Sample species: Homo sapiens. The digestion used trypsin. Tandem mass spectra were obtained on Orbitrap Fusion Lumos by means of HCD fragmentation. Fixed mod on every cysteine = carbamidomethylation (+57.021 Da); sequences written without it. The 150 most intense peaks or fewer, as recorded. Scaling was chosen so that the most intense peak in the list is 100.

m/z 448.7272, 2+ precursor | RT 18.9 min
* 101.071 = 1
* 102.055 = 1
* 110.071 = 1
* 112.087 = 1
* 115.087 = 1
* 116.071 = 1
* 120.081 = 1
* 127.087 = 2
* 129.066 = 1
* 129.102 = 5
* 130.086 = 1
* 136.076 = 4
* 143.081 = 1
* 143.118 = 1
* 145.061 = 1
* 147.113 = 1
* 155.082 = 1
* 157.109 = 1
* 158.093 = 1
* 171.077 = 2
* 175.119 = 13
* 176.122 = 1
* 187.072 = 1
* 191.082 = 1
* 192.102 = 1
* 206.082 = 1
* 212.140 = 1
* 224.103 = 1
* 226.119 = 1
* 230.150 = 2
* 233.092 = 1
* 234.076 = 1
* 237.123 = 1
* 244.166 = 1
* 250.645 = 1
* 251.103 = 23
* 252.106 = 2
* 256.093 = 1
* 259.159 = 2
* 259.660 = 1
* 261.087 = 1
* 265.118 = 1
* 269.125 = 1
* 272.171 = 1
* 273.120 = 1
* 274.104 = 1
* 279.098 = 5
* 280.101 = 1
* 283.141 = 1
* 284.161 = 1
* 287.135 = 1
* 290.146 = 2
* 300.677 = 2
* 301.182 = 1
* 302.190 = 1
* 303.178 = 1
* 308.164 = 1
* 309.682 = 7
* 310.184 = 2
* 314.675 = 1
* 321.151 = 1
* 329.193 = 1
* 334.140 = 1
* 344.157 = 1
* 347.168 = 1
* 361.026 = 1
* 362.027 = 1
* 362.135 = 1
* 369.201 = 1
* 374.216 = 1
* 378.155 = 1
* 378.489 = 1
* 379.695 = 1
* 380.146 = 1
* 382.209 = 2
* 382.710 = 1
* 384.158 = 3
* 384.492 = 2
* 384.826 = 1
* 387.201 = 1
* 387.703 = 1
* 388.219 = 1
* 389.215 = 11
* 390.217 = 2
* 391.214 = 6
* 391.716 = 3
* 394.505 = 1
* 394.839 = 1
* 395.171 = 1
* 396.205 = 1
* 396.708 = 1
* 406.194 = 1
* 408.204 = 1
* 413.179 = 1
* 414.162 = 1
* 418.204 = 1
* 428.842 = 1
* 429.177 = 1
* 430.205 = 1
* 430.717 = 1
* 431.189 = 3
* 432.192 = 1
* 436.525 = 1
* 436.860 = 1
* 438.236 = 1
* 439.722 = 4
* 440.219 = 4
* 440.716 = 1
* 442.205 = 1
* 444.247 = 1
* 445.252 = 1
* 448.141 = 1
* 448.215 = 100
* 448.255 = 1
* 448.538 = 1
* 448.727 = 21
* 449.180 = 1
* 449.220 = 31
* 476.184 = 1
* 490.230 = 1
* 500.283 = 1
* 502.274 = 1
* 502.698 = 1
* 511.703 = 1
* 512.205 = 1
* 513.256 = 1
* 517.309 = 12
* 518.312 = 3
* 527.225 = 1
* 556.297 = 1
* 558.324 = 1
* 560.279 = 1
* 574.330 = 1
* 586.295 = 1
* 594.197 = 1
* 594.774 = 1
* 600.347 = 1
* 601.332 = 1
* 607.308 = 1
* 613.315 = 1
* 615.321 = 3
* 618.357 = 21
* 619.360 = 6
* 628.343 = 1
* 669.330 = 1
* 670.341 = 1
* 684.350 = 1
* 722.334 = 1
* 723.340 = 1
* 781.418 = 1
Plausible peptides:
* DYTKVDR: almost certain, 99%
Chemical formula: C38H61N11O14
Intensity explained: 45%
Bonds covered: 6 of 6
Measured neutral mass: 895.440 Da
Peak annotations:
  175.12 y1
  290.15 y2
  389.22 y3
  517.31 y4
  259.16 y4²⁺
  618.36 y5
  309.68 y5²⁺
  781.42 y6
  391.21 y6²⁺
  279.10 b2
  380.15 b3
  607.31 b5
  722.33 b6
  157.11 y1-H2O
  158.09 y1-NH3
  273.12 y2-NH3
  500.28 y4-NH3
  250.65 y4-NH3²⁺
  600.35 y5-H2O
  601.33 y5-NH3
  300.68 y5-H2O²⁺
  382.21 y6-H2O²⁺
  261.09 b2-H2O
  362.14 b3-H2O
  490.23 b4-H2O
  251.10 a2
  439.72 precursor-H2O²⁺
  448.73 precursor²⁺
  212.14 int TK-H2O
  230.15 int TK
  237.12 int YT-CO
  265.12 int YT
  444.25 int TKVD
  112.09 Imm-R-NH3
  136.08 Imm-Y
  176.12 y1 isotope
  252.11 a2 isotope
  259.66 y4²⁺ isotope
  280.10 b2 isotope
  301.18 y5-H2O²⁺ isotope
  310.18 y5²⁺ isotope
  382.71 y6-H2O²⁺ isotope
  390.22 y3 isotope
  391.72 y6²⁺ isotope
  518.31 y4 isotope
  619.36 y5 isotope
  723.34 b6 isotope